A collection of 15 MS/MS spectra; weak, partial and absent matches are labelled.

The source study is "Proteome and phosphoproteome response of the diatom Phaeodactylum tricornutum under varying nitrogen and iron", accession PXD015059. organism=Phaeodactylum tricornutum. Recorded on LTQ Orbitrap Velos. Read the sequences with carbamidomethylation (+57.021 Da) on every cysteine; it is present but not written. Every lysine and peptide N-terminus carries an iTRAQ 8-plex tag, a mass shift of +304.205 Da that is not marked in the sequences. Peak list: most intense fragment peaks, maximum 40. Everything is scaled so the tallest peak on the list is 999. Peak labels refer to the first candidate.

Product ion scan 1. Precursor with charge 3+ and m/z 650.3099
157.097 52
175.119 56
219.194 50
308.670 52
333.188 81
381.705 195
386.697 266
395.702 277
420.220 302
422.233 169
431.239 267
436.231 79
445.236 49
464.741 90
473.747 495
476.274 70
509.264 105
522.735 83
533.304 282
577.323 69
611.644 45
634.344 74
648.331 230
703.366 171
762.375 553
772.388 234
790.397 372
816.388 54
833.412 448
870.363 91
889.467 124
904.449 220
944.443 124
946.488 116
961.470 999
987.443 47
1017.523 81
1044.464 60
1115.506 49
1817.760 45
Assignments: none made
Proposed peptide: no peptide assigned

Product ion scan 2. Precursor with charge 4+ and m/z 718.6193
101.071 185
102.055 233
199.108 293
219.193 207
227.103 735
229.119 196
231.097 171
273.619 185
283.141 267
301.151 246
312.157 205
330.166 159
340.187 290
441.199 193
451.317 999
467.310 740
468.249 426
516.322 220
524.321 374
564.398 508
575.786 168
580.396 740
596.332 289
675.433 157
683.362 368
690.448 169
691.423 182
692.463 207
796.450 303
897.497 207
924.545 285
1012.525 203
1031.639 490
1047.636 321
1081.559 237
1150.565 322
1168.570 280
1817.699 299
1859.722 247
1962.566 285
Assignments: none made
Proposed peptide: no peptide assigned

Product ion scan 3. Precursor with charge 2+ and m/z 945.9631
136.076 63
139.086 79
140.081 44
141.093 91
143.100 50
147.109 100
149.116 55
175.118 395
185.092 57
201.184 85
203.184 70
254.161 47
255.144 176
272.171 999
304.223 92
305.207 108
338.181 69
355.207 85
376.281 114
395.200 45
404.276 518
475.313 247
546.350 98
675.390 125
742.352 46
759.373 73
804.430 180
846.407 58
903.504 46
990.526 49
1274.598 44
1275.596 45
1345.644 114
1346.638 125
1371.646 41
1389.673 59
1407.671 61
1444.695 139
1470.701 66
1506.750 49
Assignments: y1 at 175.118, y2 at 272.171, b1 at 404.276, b2 at 475.313, b3 at 546.350, b4 at 675.390, b5 at 804.430, b6 at 903.504, b7 at 990.526, y2-H2O at 254.161, y2-NH3 at 255.144, y3-H3PO4 at 355.207, a1 at 376.281, internal SP at 185.092, immonium Y at 136.076, cleaved tag at 305.207
Proposed peptide: VAAEEVSPSYTT[+79.9663]PR [high]

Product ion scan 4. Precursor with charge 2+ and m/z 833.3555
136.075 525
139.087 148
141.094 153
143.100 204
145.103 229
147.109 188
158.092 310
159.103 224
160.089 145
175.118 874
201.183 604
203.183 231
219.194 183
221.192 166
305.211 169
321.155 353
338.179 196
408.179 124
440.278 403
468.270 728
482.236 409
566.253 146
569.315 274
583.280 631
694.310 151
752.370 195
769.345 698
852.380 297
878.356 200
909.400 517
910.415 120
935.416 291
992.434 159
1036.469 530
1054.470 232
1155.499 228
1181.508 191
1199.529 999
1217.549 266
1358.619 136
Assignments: y1 at 175.118, y2 at 338.179, y4 at 482.236, y5 at 583.280, y7 at 769.345, b1 at 468.270, b2 at 569.315, y1-NH3 at 158.092, y2-NH3 at 321.155, y3-NH3 at 408.179, y5-NH3 at 566.253, y6-H2O at 694.310, y8-H3PO4 at 852.380, a1 at 440.278, immonium Y at 136.075, cleaved tag at 305.211
Proposed peptide: YTM[+15.9949]T[+79.9663]GETGSYR [very high]

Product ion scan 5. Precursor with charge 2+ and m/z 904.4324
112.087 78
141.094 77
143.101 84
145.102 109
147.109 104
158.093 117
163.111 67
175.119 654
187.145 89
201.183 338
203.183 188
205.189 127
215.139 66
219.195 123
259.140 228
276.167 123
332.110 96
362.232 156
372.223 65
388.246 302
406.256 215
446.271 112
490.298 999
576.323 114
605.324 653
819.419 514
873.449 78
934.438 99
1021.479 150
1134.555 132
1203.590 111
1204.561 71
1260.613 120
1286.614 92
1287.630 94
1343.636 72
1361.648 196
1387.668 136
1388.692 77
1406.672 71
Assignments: y1 at 175.119, y2 at 276.167, y4 at 490.298, y5 at 605.324, y7 at 819.419, y8 at 934.438, y9 at 1021.479, y10 at 1134.555, b1 at 406.256, y1-NH3 at 158.093, y2-NH3 at 259.140, y3-NH3 at 372.223, b3-H3PO4 at 576.323, internal TL-CO at 187.145, internal TL at 215.139, internal DDT at 332.110, immonium R-NH3 at 112.087
Proposed peptide: TTS[+79.9663]LSDVDDTLTR [low]; or TT[+79.9663]SLSDVDDTLTR [very low]; or T[+79.9663]TSLSDVDDTLTR [very low]
Localization is not certain.

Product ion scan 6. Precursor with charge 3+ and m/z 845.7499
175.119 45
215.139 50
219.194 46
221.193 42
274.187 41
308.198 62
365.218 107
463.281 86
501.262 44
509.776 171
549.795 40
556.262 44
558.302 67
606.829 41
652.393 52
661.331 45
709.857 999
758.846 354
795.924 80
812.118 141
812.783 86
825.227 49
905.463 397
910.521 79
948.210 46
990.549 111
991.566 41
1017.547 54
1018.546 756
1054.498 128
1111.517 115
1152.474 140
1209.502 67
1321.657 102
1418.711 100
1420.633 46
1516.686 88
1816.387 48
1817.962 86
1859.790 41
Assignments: none made
Proposed peptide: no confident match

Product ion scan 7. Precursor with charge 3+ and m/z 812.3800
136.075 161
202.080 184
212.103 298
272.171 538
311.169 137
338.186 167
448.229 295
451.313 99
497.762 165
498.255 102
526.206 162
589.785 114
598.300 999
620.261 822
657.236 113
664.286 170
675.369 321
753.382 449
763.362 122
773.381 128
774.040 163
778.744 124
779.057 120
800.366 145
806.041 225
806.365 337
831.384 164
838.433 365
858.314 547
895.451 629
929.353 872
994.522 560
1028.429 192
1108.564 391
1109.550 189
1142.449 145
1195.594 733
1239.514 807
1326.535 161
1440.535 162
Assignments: none made
Proposed peptide: no reliable match

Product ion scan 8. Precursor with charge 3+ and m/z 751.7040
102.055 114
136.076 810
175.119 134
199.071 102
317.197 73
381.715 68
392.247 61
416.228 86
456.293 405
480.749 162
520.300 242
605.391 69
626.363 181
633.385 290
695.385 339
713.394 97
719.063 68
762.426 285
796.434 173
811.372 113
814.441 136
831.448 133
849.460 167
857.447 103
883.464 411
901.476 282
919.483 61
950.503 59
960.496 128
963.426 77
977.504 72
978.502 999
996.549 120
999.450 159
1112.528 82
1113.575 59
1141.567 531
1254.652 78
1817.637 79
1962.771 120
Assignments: y1 at 175.119, y4 at 456.293, y7 at 811.372, y9 at 999.450, y10 at 1112.528, b1 at 392.247, b3 at 520.300, b4 at 633.385, b5 at 762.426, b6 at 849.460, b7 at 978.502, b8 at 1141.567, b9 at 1254.652, y6-H3PO4 at 626.363, y7-H3PO4 at 713.394, y8-H3PO4 at 814.441, y9-H3PO4 at 901.476, b6-H2O at 831.448, b7-H2O at 960.496, a4 at 605.391, a7 at 950.503, a8 at 1113.575, immonium E at 102.055, immonium Y at 136.076
Proposed peptide: SAGIESEYLSTSTS[+79.9663]PALR [high]

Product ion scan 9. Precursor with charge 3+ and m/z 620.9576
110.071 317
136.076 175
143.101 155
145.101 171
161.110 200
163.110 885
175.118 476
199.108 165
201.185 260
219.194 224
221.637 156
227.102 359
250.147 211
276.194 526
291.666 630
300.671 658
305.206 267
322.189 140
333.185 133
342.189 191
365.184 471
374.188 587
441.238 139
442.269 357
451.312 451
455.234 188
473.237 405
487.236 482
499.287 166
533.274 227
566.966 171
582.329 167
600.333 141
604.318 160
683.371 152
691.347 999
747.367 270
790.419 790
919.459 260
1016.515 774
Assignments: y1 at 175.118, y2 at 322.189, b1 at 442.269, b1^2 at 221.637, b2 at 499.287, b2^2 at 250.147, b3 at 600.333, b3^2 at 300.671, b4 at 747.367, b4^2 at 374.188, b6^2 at 487.236, y5-H3PO4 at 533.274, y6-H3PO4 at 604.318, y7-H3PO4 at 691.347, y8-H3PO4 at 790.419, y9-H3PO4 at 919.459, y10-H3PO4 at 1016.515, b3-H2O at 582.329, b3-H2O^2 at 291.666, b4-CH4SO at 683.371, b4-H2O^2 at 365.184, internal PE-CO at 199.108, internal PE at 227.102, immonium H at 110.071, cleaved tag at 305.206
Proposed peptide: HGTM[+15.9949]PEVSAAAS[+79.9663]FR [very high]

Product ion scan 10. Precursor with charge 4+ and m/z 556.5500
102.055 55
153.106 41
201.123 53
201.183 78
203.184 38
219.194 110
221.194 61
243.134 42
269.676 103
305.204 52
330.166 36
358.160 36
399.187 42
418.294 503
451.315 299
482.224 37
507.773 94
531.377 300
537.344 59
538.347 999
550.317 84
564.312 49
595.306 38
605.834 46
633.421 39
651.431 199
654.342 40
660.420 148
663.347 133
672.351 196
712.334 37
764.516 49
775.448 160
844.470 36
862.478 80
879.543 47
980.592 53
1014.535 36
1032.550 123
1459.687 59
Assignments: y1 at 451.315, y2 at 538.347, y2^2 at 269.676, y3 at 651.431, y4 at 764.516, y5 at 879.543, y6 at 980.592, b1 at 418.294, b2 at 531.377, b3 at 660.420, b4 at 775.448, b5 at 862.478, b10 at 1459.687, y3-H2O at 633.421, y9-H2O^2 at 672.351, b5-H2O at 844.470, b7-H3PO4 at 1032.550, internal LS at 201.123, internal LE at 243.134, internal LTD at 330.166, internal LED at 358.160, immonium E at 102.055
Proposed peptide: LLEDSTS[+79.9663]LTDLLSK [low]; or LLEDST[+79.9663]SLTDLLSK [very low]; or LLEDS[+79.9663]TSLTDLLSK [very low]
Localization is not certain.

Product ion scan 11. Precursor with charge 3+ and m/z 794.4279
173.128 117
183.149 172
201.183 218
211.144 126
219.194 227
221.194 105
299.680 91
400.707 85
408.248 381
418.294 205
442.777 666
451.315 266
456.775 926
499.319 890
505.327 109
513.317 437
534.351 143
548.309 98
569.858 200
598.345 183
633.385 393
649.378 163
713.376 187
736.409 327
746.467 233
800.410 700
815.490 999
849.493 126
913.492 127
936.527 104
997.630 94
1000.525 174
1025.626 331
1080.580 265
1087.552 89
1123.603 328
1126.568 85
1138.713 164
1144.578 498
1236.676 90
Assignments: y1 at 451.315, y2 at 598.345, y2^2 at 299.680, y3 at 713.376, y4 at 800.410, y4^2 at 400.707, y6 at 1000.525, y7 at 1087.552, y8 at 1144.578, b1 at 418.294, b2 at 505.327, b3 at 633.385, b4 at 746.467, b7 at 1123.603, b8 at 1236.676, y2-CH4SO at 534.351, y3-CH4SO at 649.378, y4-CH4SO at 736.409, y5-CH4SO at 849.493, y6-CH4SO at 936.527, y8-CH4SO at 1080.580, y8-H2O at 1126.568, b5-H3PO4 at 815.490, b7-H3PO4 at 1025.626, b8-H3PO4 at 1138.713, internal PL-CO at 183.149, internal PL at 211.144
Proposed peptide: LSQLS[+79.9663]PLLGSSLSDM[+15.9949]K selected as M+1 [very high]

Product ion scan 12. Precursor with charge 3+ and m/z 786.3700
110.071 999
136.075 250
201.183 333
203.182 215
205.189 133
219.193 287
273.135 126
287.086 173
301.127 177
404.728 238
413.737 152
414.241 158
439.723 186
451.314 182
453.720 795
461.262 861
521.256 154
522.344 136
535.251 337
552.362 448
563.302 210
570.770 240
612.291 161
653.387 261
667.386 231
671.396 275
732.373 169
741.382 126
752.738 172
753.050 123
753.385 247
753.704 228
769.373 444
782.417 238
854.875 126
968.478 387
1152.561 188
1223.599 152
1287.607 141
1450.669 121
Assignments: none made
Proposed peptide: unidentified

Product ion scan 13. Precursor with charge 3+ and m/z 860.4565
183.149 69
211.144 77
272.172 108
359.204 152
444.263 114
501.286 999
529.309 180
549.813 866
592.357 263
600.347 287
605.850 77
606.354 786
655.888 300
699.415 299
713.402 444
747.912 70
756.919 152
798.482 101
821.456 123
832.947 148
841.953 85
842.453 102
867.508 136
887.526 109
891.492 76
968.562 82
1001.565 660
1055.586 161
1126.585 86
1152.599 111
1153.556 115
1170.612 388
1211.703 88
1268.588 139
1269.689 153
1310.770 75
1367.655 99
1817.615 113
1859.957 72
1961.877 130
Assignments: none made
Proposed peptide: unassigned

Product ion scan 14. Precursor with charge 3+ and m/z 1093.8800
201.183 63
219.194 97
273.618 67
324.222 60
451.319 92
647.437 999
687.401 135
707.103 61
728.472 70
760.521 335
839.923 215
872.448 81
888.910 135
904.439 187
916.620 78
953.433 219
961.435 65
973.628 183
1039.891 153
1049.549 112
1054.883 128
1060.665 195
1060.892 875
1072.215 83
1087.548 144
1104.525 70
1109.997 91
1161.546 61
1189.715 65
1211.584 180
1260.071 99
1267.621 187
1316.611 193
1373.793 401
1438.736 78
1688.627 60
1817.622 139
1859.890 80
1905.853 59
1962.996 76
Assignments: none made
Proposed peptide: none found

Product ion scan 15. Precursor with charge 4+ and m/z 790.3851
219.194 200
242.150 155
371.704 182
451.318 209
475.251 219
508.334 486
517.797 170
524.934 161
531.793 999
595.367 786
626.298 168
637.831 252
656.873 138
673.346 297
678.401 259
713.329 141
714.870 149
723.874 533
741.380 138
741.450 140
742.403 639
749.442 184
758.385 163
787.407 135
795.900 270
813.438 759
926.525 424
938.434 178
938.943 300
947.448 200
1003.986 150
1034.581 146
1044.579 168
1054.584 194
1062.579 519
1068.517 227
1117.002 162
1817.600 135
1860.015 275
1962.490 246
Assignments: y1 at 451.318, y2 at 508.334, y3 at 595.367, y4 at 742.403, y4^2 at 371.704, y5 at 813.438, y6 at 926.525, y7 at 1054.584, b6^2 at 475.251, b7 at 1062.579, b7^2 at 531.793, b9^2 at 637.831, b10^2 at 673.346, b11^2 at 723.874, b13^2 at 795.900, b18^2 at 1117.002, y4-CH4SO at 678.401, y5-CH4SO at 749.442, b11-H2O^2 at 714.870, b12-H2O^2 at 758.385, b16-H3PO4^2 at 947.448, b17-H3PO4^2 at 1003.986, a7 at 1034.581, internal LQ at 242.150
Proposed peptide: RAQSDSIPDATSGM[+15.9949]SS[+79.9663]LQLAM[+15.9949]SGK [low]; or RAQSDSIPDATSGM[+15.9949]S[+79.9663]SLQLAM[+15.9949]SGK [very low]; or RAQSDSIPDATS[+79.9663]GM[+15.9949]SSLQLAM[+15.9949]SGK [very low]; or RAQSDSIPDAT[+79.9663]SGM[+15.9949]SSLQLAM[+15.9949]SGK [very low]
Localization is not certain.